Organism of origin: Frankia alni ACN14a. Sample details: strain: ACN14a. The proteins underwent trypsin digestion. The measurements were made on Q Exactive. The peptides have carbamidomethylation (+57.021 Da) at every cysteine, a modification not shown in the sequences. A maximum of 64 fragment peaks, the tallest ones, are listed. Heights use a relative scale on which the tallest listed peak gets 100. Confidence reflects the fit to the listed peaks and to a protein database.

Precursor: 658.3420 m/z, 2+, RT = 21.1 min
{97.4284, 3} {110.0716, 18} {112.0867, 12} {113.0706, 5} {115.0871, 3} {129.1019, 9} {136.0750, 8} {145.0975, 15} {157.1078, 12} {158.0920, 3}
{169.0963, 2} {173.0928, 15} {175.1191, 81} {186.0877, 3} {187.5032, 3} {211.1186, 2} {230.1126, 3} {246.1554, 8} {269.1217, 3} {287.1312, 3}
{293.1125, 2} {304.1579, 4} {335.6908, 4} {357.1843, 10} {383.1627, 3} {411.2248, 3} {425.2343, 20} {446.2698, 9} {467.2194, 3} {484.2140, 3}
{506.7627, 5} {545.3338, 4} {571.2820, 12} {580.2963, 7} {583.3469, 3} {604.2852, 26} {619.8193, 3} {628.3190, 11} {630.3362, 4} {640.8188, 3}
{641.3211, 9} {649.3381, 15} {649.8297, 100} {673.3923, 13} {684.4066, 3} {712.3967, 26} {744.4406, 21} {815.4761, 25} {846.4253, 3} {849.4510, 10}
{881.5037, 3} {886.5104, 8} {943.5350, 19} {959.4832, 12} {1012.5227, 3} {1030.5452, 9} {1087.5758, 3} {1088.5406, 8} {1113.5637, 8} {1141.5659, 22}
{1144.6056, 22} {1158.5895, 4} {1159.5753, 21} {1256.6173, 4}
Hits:
1. RAELLEHYER [confident, 99%]
Elemental formula: C57H90N18O18 | Intensity explained: 64% | Cleavages seen: 9 of 9 | Source protein: Phosphotransferase (FRAAL3559, Q0RJV8) | Protein positions: 275-284 | Taxon: Frankia alni | Precursor neutral mass: 1314.669 Da
Assigned peaks: [(649.8297, "precursor-NH3++"), (175.1191, "y1"), (712.3967, "b6"), (604.2852, "y4"), (1141.5659, "b9"), (1159.5753, "y9"), (425.2343, "b7++"), (110.0716, "H immonium"), (649.3381, "precursor-H2O++"), (157.1078, "y1-H2O"), (571.2820, "b9++"), (959.4832, "y7"), (112.0867, "R-NH3 immonium"), (357.1843, "b3"), (849.4510, "b7"), (136.0750, "Y immonium"), (1113.5637, "a9"), (1088.5406, "y8"), (580.2963, "y9++"), (506.7627, "b8++"), (304.1579, "y2"), (467.2194, "y3"), (287.1312, "y2-NH3"), (1012.5227, "b8"), (158.0920, "y1-NH3"), (684.4066, "a6"), (583.3469, "b5"), (846.4253, "y6"), (211.1186, "b2-NH3"), (293.1125, "internal YE")]
Probably mixed in: TAGGSGAAAQVTVAR/2 at m/z 658.85, with b2 173.0928, b3 230.1126, y2 246.1554, y4 446.2698, y7 744.4406, y8 815.4761, y9 886.5104, y10 943.5350, y13 1144.6056